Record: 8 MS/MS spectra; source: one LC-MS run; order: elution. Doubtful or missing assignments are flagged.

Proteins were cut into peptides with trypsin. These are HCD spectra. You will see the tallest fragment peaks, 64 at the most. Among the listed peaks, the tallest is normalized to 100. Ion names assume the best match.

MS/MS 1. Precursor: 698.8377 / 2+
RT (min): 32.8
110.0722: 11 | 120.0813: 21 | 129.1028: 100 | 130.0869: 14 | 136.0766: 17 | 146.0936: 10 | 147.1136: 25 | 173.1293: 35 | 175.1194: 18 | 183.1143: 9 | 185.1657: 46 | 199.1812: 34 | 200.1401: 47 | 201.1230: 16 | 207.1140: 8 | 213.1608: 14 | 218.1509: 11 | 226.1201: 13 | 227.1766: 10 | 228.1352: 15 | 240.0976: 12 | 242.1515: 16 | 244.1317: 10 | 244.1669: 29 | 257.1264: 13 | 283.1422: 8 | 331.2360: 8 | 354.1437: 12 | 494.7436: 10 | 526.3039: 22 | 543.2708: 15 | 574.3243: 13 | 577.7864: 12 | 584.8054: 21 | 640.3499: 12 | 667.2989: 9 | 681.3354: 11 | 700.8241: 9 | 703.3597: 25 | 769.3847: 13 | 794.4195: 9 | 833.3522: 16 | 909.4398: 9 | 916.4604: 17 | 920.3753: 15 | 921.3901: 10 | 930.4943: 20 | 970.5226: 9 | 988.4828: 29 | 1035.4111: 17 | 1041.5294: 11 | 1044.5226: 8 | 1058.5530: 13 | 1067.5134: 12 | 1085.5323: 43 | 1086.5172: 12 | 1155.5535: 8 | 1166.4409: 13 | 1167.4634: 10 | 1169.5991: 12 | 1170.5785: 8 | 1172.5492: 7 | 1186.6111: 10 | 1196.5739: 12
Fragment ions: 175.1194 y1, 681.3354 y6, 794.4195 y7, 909.4398 y8, 1067.5134 y10, 1196.5739 y11, 201.1230 b2, 183.1143 b2-H2O, 173.1293 a2, 120.0813 imm F
Suggested sequence: TVESADISFSNAR
How sure: 0.90
Error: -1.6 ppm
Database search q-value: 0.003
Order not shown by the fragments: T1-V2, S4-A5, S8-A12

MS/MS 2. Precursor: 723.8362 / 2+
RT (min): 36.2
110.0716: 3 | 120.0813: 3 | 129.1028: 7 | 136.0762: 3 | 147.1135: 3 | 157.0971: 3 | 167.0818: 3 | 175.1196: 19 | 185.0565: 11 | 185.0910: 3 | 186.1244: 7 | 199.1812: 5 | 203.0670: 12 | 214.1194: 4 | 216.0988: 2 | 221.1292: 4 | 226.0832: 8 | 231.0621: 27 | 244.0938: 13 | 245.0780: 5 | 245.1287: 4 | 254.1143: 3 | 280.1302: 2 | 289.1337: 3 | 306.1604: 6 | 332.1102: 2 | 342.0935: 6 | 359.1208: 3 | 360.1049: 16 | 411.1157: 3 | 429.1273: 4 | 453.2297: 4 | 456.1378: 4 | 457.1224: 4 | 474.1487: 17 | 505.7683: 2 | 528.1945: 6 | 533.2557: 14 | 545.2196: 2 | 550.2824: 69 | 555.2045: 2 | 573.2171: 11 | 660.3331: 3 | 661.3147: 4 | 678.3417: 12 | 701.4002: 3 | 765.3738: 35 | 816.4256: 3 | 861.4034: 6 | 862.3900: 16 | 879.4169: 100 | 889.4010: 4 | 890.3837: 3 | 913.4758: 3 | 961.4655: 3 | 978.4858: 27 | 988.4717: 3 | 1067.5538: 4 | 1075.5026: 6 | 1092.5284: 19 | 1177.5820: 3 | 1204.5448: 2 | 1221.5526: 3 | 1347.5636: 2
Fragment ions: 147.1135 y1, 129.1028 y1-H2O, 199.1812 a2, 136.0762 imm Y
Suggested sequence: LLEETAYDYSDK
How sure: 0.60

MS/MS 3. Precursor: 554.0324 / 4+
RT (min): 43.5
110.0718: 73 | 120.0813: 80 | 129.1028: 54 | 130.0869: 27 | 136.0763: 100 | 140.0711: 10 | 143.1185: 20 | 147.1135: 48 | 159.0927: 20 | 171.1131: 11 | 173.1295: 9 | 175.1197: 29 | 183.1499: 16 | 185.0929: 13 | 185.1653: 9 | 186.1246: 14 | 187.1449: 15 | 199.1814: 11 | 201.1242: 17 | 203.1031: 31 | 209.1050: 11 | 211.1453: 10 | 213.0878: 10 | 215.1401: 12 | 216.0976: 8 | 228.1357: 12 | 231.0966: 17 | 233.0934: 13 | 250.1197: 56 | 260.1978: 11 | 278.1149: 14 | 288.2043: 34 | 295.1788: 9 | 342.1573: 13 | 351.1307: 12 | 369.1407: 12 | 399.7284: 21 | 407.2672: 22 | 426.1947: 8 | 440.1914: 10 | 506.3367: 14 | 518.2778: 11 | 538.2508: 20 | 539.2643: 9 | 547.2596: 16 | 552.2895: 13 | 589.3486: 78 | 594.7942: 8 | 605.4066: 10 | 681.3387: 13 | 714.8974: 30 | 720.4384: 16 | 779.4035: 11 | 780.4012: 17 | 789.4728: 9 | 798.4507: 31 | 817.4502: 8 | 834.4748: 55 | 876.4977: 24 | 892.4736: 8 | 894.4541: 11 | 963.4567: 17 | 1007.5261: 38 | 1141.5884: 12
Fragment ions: 147.1135 y1, 518.2778 y4, 681.3387 y5, 780.4012 y6, 894.4541 y7, 1007.5261 y8, 342.1573 b3, 440.1914 b8^2+, 547.2596 b10^2+, 129.1028 y1-H2O, 130.0869 y1-NH3, 552.2895 y9-NH3^2+, 538.2508 b10-H2O^2+, 594.7942 b11-H2O^2+, 110.0718 imm H, 120.0813 imm F, 136.0763 imm Y
Suggested sequence: FGHIDGDHLTLLNVYHAYK
How sure: 0.99
Error: -2.7 ppm
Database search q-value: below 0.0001
Order not shown by the fragments: F1-H3, I4-H8, L9-T10, H16-Y18

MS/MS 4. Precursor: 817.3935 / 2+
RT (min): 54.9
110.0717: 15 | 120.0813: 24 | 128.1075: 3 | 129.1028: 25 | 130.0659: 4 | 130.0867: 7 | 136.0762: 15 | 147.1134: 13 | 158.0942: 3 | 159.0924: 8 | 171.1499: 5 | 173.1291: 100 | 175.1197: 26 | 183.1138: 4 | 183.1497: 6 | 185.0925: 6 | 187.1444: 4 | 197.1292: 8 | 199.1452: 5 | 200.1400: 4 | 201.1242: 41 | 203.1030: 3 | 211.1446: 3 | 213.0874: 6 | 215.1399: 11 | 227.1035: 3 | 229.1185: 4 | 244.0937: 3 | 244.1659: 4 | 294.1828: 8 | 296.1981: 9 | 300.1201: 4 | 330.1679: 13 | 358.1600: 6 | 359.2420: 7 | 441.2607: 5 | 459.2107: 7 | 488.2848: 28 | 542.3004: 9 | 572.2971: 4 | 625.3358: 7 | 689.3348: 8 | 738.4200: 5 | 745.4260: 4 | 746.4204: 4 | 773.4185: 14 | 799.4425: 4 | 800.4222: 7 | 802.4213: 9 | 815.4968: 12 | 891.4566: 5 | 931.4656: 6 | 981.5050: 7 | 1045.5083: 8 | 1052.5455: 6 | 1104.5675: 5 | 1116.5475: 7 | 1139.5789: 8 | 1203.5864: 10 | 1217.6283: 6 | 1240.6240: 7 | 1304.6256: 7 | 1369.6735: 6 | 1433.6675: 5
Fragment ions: 147.1134 y1, 294.1828 y2, 542.3004 y4, 689.3348 y5, 802.4213 y6, 931.4656 y7, 1045.5083 y8, 1116.5475 y9, 1203.5864 y10, 1304.6256 y11, 1433.6675 y12, 201.1242 b2, 330.1679 b3, 129.1028 y1-H2O, 130.0867 y1-NH3, 625.3358 y5-CH4SO, 738.4200 y6-CH4SO, 981.5050 y8-CH4SO, 1052.5455 y9-CH4SO, 1139.5789 y10-CH4SO, 1240.6240 y11-CH4SO, 1369.6735 y12-CH4SO, 183.1138 b2-H2O, 173.1291 a2, 229.1185 internal VE, 244.0937 internal NE, 120.0813 imm F
Suggested sequence: TVETSANELM[+15.9949]TFFK
How sure: 0.99
Error: +1.2 ppm
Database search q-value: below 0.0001
Order not shown by the fragments: T1-V2, T11-F12

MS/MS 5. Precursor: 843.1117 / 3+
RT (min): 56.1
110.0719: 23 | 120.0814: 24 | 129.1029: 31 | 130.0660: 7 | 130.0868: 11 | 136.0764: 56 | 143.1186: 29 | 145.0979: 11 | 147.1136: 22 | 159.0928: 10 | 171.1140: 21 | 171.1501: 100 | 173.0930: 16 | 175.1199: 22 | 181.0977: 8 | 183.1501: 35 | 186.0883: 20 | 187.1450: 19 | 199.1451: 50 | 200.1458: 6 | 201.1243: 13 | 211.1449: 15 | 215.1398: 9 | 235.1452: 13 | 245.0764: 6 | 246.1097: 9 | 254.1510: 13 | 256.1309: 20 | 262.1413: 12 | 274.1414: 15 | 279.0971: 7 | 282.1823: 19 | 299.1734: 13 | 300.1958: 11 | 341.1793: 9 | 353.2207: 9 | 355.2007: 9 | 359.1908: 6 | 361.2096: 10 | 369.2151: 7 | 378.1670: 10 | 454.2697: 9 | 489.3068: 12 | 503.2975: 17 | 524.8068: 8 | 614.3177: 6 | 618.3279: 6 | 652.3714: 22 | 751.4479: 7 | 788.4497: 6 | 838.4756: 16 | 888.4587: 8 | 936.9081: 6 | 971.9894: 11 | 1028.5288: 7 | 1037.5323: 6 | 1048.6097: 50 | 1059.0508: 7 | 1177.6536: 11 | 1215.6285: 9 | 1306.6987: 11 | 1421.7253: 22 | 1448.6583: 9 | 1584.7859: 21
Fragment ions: 147.1136 y1, 262.1413 y2, 361.2096 y3, 489.3068 y4, 652.3714 y5, 751.4479 y6, 838.4756 y7, 1048.6097 y9, 524.8068 y9^2+, 1177.6536 y10, 1306.6987 y11, 1421.7253 y12, 1584.7859 y13, 971.9894 y17^2+, 1028.5288 y18^2+, 199.1451 b2, 300.1958 b3, 129.1029 y1-H2O, 130.0868 y1-NH3, 282.1823 b3-H2O, 353.2207 b4-H2O, 454.2697 b5-H2O, 171.1501 a2, 145.0979 internal TA-CO, 173.0930 internal TA, 183.1501 internal PL-CO, 187.1450 internal TI-CO, 201.1243 internal VT, 211.1449 internal PL, 215.1398 internal TI, 245.0764 internal DE, 246.1097 internal SGT, 256.1309 internal TAT-H2O, 274.1414 internal TAT, 279.0971 internal YD, 136.0764 imm Y
Suggested sequence: VVTATISGTLYDEEPLSVYKVDK
How sure: 0.99
Error: +1.1 ppm
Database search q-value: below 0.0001
Order not shown by the fragments: A4-T5, S7-L10, P15-L16

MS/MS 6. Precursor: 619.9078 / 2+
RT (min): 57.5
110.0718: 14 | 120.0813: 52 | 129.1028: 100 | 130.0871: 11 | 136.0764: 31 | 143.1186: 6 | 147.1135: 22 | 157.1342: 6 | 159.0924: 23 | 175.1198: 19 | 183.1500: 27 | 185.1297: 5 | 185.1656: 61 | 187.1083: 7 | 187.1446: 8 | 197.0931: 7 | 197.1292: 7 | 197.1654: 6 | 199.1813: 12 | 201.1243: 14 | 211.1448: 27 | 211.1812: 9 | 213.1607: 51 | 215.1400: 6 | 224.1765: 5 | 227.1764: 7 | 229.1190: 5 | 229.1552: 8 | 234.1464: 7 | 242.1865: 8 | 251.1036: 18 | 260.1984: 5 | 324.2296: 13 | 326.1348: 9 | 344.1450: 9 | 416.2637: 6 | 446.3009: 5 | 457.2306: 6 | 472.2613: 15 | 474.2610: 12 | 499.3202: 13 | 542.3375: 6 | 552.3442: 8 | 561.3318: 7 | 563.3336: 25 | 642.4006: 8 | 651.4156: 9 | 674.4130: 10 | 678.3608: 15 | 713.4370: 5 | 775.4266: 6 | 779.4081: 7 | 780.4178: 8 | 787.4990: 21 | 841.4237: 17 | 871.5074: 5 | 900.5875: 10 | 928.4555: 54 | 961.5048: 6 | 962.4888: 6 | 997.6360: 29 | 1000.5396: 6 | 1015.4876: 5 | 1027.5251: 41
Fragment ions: 147.1135 y1, 234.1464 y2, 446.3009 y4, 561.3318 y5, 674.4130 y6, 787.4990 y7, 900.5875 y8, 997.6360 y9, 499.3202 y9^2+, 242.1865 b2, 129.1028 y1-H2O, 130.0871 y1-NH3, 224.1765 b2-H2O
Suggested sequence: KLPLLIDVLSK
How sure: 0.90
Error: +0.1 ppm
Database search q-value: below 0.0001
Order not shown by the fragments: K1-L2, V8-L9

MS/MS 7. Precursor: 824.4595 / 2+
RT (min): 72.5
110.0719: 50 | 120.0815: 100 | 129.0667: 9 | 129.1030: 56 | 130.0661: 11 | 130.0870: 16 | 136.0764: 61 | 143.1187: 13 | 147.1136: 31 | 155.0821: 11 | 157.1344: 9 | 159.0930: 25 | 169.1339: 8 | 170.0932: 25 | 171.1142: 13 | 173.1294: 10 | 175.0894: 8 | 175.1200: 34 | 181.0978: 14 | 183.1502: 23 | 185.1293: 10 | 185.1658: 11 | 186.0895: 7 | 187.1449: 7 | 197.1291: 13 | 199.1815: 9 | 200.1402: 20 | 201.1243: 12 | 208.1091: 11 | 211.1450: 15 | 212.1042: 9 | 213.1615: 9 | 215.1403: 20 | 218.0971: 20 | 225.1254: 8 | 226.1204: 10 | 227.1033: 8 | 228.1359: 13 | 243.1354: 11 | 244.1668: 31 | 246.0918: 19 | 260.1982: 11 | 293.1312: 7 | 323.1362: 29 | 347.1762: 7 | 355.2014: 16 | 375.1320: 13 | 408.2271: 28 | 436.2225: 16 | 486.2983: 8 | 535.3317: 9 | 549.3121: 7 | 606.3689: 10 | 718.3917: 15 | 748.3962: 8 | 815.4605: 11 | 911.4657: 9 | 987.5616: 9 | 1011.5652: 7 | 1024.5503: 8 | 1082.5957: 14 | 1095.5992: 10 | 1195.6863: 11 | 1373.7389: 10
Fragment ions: 147.1136 y1, 260.1982 y2, 535.3317 y4, 606.3689 y5, 1011.5652 y8, 1082.5957 y9, 1195.6863 y10, 226.1204 b2, 129.1030 y1-H2O, 130.0870 y1-NH3, 208.1091 b2-H2O, 323.1362 b3-NH3, 436.2225 b4-NH3, 549.3121 b5-NH3, 748.3962 b7-H2O, 911.4657 b8-H2O, 1024.5503 b9-H2O, 1095.5992 b10-H2O, 815.4605 prec-H2O^2+, 347.1762 internal AFQ, 120.0815 imm F, 136.0764 imm Y
Suggested sequence: QPNILAEYIAFQLK
How sure: 0.99
Error: +0.8 ppm
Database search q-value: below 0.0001
Order not shown by the fragments: Q1-P2, N3-I4, E7-I9, F11-Q12

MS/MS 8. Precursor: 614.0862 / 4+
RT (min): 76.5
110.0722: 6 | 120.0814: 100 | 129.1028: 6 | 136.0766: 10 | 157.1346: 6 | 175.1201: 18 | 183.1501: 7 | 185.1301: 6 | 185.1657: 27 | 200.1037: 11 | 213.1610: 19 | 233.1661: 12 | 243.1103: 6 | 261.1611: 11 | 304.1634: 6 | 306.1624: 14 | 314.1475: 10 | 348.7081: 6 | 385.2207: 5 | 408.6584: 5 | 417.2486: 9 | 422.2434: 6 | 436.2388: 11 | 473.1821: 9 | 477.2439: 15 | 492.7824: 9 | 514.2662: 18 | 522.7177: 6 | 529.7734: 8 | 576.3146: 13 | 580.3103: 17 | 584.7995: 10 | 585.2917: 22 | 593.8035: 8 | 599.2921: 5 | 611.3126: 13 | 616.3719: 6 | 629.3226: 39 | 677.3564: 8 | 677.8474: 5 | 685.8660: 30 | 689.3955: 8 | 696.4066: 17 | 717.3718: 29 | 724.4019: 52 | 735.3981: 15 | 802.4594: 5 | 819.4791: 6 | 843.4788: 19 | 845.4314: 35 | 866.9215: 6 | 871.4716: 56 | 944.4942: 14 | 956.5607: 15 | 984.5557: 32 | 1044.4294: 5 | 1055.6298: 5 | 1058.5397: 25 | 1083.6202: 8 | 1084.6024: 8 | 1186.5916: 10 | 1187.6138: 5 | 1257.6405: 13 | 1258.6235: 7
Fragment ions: 175.1201 y1, 304.1634 y2, 417.2486 y3, 580.3103 y4, 717.3718 y5, 845.4314 y6, 944.4942 y7, 1058.5397 y8, 529.7734 y8^2+, 1186.5916 y9, 593.8035 y9^2+, 1257.6405 y10, 629.3226 y10^2+, 685.8660 y11^2+, 735.3981 y12^2+, 385.2207 b3, 514.2662 b4, 611.3126 b5, 306.1624 b5^2+, 724.4019 b6, 871.4716 b7, 436.2388 b7^2+, 984.5557 b8, 492.7824 b8^2+, 1083.6202 b9, 584.7995 y9-H2O^2+, 585.2917 y9-NH3^2+, 677.3564 y11-NH3^2+, 689.3955 b12-H2O^2+, 696.4066 a6, 843.4788 a7, 956.5607 a8, 1055.6298 a9, 157.1346 internal LA-CO, 185.1301 internal LA, 185.1657 internal LV-CO, 200.1037 internal AQ, 213.1610 internal LV, 233.1661 internal LF-CO, 243.1103 internal QN, 261.1611 internal LF, 314.1475 internal AQN, 110.0722 imm H, 120.0814 imm F, 136.0766 imm Y
Suggested sequence: LRDEPLFLVLAQNVQHYLER
How sure: 0.99
Error: -2.8 ppm
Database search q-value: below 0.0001
Order not shown by the fragments: L1-D3